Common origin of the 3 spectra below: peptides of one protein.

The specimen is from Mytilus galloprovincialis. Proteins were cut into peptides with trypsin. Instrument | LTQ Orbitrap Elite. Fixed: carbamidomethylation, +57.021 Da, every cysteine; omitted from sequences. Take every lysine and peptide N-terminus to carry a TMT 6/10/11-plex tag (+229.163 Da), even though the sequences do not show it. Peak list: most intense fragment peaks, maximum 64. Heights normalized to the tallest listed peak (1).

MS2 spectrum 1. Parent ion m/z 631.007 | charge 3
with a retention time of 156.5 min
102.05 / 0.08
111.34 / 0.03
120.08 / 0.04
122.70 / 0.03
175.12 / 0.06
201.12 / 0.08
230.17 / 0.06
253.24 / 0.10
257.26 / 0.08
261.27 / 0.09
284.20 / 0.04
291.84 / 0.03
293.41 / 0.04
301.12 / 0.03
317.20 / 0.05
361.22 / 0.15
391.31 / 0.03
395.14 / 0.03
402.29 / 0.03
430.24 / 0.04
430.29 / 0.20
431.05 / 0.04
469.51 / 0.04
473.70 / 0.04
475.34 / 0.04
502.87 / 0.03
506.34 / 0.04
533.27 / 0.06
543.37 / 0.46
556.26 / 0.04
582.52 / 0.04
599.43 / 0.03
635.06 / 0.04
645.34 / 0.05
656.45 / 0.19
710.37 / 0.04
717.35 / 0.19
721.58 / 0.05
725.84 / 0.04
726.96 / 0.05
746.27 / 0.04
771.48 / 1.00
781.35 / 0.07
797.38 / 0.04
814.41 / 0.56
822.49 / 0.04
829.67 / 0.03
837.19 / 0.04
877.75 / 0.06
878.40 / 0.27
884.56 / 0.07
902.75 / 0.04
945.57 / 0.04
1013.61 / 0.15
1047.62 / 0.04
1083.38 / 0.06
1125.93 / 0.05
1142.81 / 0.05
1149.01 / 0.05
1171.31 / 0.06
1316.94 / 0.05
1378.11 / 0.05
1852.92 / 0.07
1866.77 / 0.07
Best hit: SILIDLEPGTM(+15.99)DSVR
Match probability: 0.99
Also possible: none
Annotated peaks: 175.12: y1 +R | 361.22: y3 +SV | 781.35: y7 | 878.40: y8 +P | 317.20: b1 +S | 430.29: b2 +I | 543.37: b3 +L | 656.45: b4 +I | 771.48: b5 +D | 884.56: b6 +L | 1013.61: b7 +E | 717.35: y7-CH4SO | 814.41: y8-CH4SO | 402.29: a2 | 102.05: E immonium | 230.17: whole tag

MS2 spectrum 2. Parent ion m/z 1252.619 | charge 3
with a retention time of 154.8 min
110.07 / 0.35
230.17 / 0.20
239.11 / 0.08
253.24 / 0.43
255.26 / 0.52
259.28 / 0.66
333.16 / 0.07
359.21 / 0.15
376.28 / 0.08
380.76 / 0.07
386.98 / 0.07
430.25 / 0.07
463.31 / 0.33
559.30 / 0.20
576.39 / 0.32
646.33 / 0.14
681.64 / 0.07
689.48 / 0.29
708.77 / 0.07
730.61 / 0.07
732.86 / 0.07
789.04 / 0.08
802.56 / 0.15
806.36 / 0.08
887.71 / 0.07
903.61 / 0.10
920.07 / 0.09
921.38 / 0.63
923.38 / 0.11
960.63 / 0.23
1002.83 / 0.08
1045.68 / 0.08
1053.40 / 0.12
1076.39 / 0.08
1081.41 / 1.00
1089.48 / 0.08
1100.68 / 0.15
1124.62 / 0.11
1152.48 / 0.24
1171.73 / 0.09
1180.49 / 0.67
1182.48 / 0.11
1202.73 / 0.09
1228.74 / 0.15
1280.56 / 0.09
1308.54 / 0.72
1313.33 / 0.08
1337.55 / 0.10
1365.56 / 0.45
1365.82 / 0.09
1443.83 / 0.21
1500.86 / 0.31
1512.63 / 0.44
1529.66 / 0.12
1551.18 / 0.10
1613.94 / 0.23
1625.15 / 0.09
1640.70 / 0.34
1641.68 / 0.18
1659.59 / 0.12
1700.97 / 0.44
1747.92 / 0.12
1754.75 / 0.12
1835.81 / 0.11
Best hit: EAESCDCVQGFQLTHSLGGGTGAGM(+15.99)GTLLISK
Match probability: 0.99
Also possible: none
Annotated peaks: 376.28: y1 +K | 463.31: y2 +S | 576.39: y3 +I | 689.48: y4 +L | 802.56: y5 +L | 903.61: y6 +T | 960.63: y7 +G | 359.21: b1 +E | 430.25: b2 +A | 559.30: b3 +E | 646.33: b4 +S | 806.36: b5 +C | 921.38: b6 +D | 1081.41: b7 +C | 1180.49: b8 +V | 1308.54: b9 +Q | 1365.56: b10 +G | 1512.63: b11 +F | 1640.70: b12 +Q | 1171.73: y10-CH4SO | 1228.74: y11-CH4SO | 1500.86: y15-CH4SO | 1613.94: y16-CH4SO | 1700.97: y17-CH4SO | 1152.48: a8 | 1280.56: a9 | 239.11: int(TH) | 333.16: int(QGF) | 110.07: H immonium | 230.17: whole tag

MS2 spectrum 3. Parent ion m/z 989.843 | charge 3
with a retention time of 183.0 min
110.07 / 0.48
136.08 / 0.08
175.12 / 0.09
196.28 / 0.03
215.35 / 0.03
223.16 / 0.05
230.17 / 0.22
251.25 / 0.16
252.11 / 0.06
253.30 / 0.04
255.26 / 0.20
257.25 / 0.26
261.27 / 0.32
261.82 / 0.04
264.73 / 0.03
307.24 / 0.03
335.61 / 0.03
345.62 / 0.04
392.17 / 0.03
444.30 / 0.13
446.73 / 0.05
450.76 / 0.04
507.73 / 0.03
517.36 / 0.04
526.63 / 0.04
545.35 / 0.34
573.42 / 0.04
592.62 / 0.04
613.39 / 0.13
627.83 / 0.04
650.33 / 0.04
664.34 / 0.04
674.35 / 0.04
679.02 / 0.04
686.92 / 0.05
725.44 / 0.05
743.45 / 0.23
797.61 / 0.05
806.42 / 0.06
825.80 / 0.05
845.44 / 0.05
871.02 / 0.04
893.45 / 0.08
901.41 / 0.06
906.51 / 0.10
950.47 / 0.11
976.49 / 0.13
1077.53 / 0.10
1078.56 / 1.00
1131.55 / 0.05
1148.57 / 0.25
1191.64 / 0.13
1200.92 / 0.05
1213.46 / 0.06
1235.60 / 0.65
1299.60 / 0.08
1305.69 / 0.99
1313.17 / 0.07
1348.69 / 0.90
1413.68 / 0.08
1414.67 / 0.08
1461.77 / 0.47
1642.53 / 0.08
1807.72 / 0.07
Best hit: LTTPTYGDLNHLISATM(+15.99)SGVTTCLR
Match probability: 0.99
Also possible: none
Annotated peaks: 175.12: y1 +R | 650.33: y5 | 806.42: y7 +GV | 893.45: y8 +S | 1299.60: y12 | 444.30: b2 +LT | 545.35: b3 +T | 743.45: b5 +PT | 906.51: b6 +Y | 1078.56: b8 +GD | 1191.64: b9 +L | 1305.69: b10 +N | 976.49: y9-CH4SO | 1077.53: y10-CH4SO | 1148.57: y11-CH4SO | 1235.60: y12-CH4SO | 1348.69: y13-CH4SO | 1461.77: y14-CH4SO | 725.44: b5-H2O | 517.36: a3 | 252.11: int(NH) | 110.07: H immonium | 136.08: Y immonium | 230.17: whole tag

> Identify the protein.
Tubulin beta chain (MGAL_10B069054, A0A8B6BWE2).

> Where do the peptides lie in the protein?
SILIDLEPGTMDSVR (63-77), EAESCDCVQGFQLTHSLGGGTGAGMGTLLISK (123-154), LTTPTYGDLNHLISATMSGVTTCLR (217-241).

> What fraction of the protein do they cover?
72 of the 446 residues, or 16%.